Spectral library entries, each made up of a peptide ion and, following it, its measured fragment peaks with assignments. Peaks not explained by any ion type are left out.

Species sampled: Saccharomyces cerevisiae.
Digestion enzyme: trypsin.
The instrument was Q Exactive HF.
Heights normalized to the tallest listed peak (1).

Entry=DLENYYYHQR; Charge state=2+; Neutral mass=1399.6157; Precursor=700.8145
101.071 = 0.033 <imm Q>
102.055 = 0.113 <imm E>
110.071 = 0.138 <imm H>
136.075 = 0.302 <imm Y>
175.118 = 0.242 <y_1>
201.122 = 1.000 <a_2>
226.081 = 0.086 <internal EN-H2O>
229.117 = 0.316 <b_2>
244.092 = 0.111 <internal EN>
250.118 = 0.066 <internal NY-CO>
266.124 = 0.037 <internal HQ>
278.112 = 0.038 <internal NY>
286.150 = 0.058 <y_2-NH3>
301.128 = 0.036 <internal YH>
303.176 = 0.154 <y_2>
358.159 = 0.100 <b_3>
423.209 = 0.065 <y_3-NH3>
440.235 = 0.234 <y_3>
465.216 = 0.031 <y_6++>
472.201 = 0.032 <b_4>
586.272 = 0.046 <y_4-NH3>
603.297 = 0.323 <y_4>
635.267 = 0.039 <b_5>
749.333 = 0.040 <y_5-NH3>
766.360 = 0.378 <y_5>
929.423 = 0.195 <y_6>
1026.439 = 0.052 <y_7-NH3>
1043.466 = 0.218 <y_7>
1155.480 = 0.058 <y_8-NH3>
1172.505 = 0.131 <y_8>
END
Chance of being right: 0.99

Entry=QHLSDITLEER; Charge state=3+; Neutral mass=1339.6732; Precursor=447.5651
102.055 = 0.178 <imm E>
110.071 = 0.370 <imm H>
158.092 = 0.306 <y_1-NH3>
175.119 = 1.000 <y_1>
248.113 = 0.188 <b_2-H2O>
249.098 = 0.446 <b_2-NH3>
304.161 = 0.519 <y_2>
433.203 = 0.642 <y_3>
546.291 = 0.546 <y_4>
563.255 = 0.341 <b_5-H2O>
564.242 = 0.314 <b_5-NH3>
581.267 = 0.163 <b_5>
647.336 = 0.381 <y_5>
END
Chance of being right: 0.99

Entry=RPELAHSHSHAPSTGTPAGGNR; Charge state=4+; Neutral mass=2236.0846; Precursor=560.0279
169.097 = 0.097 <internal AP>
175.119 = 0.215 <y_1>
286.151 = 0.626 <y_6++>
403.204 = 0.554 <y_4>
474.241 = 0.627 <y_5>
499.249 = 0.076 <b_9-H2O++>
508.259 = 0.088 <b_9++>
567.323 = 0.098 <b_5>
567.781 = 0.191 <b_10-H2O++>
568.275 = 0.122 <b_10-NH3++>
571.294 = 1.000 <y_6>
576.786 = 0.326 <b_10++>
603.296 = 0.114 <b_11-H2O++>
612.303 = 0.631 <b_11++>
695.344 = 0.077 <b_13-H2O++>
704.379 = 0.111 <b_6>
729.365 = 0.076 <y_8>
774.384 = 0.072 <b_7-NH3>
791.416 = 0.075 <b_7>
812.392 = 0.079 <y_9-H2O>
824.895 = 0.091 <b_16-H2O++>
928.472 = 0.123 <b_8>
1015.501 = 0.090 <b_9>
1223.601 = 0.084 <b_11>
END
Chance of being right: 0.99

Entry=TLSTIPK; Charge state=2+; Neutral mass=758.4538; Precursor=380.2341
60.045 = 0.063 <imm S>
70.065 = 0.329 <imm P>
74.060 = 0.237 <a_1>
84.081 = 0.195 <imm K-NH3>
86.096 = 0.753 <imm L/I>
129.102 = 0.210 <y_1-H2O>
130.086 = 0.080 <y_1-NH3>
147.112 = 0.141 <y_1>
187.143 = 1.000 <a_2>
215.138 = 0.103 <b_2>
226.154 = 0.113 <y_2-H2O>
244.165 = 0.788 <y_2>
284.159 = 0.067 <b_3-H2O>
545.327 = 0.129 <y_5>
END
Chance of being right: 0.85